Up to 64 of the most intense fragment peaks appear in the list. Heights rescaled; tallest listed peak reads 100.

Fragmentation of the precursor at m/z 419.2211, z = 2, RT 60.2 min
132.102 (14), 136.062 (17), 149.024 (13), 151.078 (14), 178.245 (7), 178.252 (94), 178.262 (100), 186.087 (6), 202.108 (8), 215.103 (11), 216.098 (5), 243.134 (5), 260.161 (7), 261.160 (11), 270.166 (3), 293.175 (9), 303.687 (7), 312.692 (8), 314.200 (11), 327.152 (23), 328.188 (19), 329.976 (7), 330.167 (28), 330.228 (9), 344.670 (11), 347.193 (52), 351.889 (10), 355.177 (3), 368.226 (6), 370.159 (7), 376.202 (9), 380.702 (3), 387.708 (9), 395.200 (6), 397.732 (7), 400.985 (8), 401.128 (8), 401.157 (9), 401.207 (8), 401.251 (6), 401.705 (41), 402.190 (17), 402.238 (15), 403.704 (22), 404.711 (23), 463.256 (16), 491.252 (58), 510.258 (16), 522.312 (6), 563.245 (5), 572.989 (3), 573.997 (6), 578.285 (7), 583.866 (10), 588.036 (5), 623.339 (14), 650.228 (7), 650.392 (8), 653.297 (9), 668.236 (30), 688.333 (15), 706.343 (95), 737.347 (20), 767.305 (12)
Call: VDIYSQL, likely; VDLYSGAL, long shot
Different peptides fit this precursor.
Neutral mass: 836.428 Da
Fragment annotation (best match): 132.102 y1, 215.103 b2, 243.134 y2-NH3, 260.161 y2, 328.188 b3, 330.167 y3-NH3, 347.193 y3, 463.256 a4, 491.252 b4, 510.258 y4, 578.285 b5, 623.339 y5, 688.333 b6-H2O, 706.343 b6

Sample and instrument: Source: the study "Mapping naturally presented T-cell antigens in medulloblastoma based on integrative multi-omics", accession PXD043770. The material is from Homo sapiens. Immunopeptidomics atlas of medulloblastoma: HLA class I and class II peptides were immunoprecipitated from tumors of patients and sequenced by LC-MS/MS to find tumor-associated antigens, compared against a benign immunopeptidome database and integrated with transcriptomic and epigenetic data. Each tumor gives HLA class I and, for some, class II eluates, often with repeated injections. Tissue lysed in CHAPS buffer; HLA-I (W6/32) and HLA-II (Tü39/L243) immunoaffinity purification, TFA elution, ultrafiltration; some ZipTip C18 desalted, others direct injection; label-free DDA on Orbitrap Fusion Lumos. Sample details: material: brain tumor tissue; clinical group: medulloblastoma; extract: HLA class I immunoprecipitation (W6/32). The peptides went into the measurement without being digested by a protease. Instrument: Orbitrap Fusion Lumos (fragmentation by CID).